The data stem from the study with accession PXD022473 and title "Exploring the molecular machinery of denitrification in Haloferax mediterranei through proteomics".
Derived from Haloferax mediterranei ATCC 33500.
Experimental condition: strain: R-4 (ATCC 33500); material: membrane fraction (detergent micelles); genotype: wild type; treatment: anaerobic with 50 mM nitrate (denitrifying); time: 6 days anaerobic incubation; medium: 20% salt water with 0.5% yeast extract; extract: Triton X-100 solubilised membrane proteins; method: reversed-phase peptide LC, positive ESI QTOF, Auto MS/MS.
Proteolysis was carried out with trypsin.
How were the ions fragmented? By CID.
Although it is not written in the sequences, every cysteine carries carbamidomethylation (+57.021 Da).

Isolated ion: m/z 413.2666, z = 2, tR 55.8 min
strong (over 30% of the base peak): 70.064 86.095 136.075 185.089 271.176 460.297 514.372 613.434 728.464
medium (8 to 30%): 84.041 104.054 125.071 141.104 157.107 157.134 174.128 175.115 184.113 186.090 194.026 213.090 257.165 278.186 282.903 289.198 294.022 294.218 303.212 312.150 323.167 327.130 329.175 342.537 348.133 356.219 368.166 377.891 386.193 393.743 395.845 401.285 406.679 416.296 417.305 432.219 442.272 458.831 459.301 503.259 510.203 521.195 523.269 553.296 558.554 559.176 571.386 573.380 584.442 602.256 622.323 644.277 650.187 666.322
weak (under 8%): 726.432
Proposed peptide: PDVILLR (0.95)
Theoretical neutral mass: 824.5120 Da
Error: +8.1 ppm
Explained intensity: 38%
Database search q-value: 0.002
Protein's organism: Haloferax mediterranei
Observed mass: 824.519 Da
Termini: one end was not made by the enzyme
Order not fixed by the main ion series: L5-R7
Marked peaks: 70.06 [imm P], 86.10 [imm L/I], 157.11 [y1-H2O], 185.09 [a2], 213.09 [b2], 271.18 [y2-NH3], 312.15 [b3], 356.22 [y6-NH3++], 401.29 [y3], 514.37 [y4], 613.43 [y5], 728.46 [y6]